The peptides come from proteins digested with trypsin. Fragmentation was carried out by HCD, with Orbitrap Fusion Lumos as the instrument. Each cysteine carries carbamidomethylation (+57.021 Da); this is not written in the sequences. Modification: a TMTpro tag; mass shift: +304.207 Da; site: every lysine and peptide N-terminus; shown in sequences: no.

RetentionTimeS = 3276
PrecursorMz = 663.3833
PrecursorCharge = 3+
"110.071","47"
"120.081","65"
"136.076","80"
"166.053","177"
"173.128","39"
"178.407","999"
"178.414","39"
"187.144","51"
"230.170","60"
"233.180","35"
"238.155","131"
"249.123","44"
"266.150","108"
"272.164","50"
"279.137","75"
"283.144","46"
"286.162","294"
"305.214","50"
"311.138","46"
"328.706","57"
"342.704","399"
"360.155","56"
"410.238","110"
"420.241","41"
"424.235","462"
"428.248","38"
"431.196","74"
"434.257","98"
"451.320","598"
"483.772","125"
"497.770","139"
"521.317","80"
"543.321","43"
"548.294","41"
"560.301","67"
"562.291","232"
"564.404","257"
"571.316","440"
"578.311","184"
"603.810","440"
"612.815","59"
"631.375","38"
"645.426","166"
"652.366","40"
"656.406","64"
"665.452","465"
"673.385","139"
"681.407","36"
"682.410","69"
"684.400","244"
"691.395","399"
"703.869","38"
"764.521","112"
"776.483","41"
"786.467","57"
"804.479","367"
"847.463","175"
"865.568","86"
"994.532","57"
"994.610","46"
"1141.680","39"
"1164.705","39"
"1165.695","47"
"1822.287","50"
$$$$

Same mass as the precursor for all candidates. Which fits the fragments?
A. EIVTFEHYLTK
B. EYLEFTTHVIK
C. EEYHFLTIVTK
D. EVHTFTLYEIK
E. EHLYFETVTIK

Chosen: E (EHLYFETVTIK).

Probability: 99%
What each peak is:
ion	m/z
imm(H)	110.071
imm(F)	120.081
imm(Y)	136.076
int. YF-28	283.144
b2^2	286.162
cleaved tag	305.214
int. YF	311.138
b3^2	342.704
b4^2	424.235
b1	434.257
y1	451.320
b5^2	497.770
a2	543.321
b6^2	562.291
y2	564.404
b2	571.316
b7-18^2	603.810
b7^2	612.815
a3	656.406
y3	665.452
b3	684.400
b9-18^2	703.869
y4	764.521
b4	847.463
y5	865.568
b5	994.532
y6	994.610
y7	1141.680